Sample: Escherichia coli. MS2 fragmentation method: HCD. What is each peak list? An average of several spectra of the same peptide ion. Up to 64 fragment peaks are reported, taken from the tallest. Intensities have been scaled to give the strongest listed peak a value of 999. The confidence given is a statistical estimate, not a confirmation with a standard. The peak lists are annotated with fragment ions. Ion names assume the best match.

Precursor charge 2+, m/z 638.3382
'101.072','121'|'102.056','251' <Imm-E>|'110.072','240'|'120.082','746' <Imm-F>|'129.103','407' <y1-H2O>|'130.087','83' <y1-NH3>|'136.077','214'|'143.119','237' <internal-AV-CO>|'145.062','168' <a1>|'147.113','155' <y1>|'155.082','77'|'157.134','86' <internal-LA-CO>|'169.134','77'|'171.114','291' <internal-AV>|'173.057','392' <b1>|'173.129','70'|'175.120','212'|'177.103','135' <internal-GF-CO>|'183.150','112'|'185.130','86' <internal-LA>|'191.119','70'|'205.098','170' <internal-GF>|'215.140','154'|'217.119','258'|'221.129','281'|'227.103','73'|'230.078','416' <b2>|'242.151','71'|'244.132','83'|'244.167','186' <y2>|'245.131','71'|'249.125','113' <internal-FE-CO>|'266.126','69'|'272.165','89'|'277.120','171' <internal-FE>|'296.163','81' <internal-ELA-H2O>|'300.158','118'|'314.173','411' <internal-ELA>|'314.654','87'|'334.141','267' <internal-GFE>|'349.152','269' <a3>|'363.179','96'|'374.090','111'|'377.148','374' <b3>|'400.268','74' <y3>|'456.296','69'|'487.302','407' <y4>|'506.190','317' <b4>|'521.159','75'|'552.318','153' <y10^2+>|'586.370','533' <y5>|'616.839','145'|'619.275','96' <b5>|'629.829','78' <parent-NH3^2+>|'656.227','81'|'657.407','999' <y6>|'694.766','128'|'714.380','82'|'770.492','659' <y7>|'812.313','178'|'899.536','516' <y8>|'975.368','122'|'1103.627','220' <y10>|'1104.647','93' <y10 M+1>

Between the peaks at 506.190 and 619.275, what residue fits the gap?
For a gap of 113.085, the match is leucine or isoleucine (L/I), with residue mass 113.084.

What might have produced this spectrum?
  [+43.0058]-EGFELAVSRPK	almost certain, 99%

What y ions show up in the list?
y1, y2, y3, y4, y5, y6, y7, y8 and y10.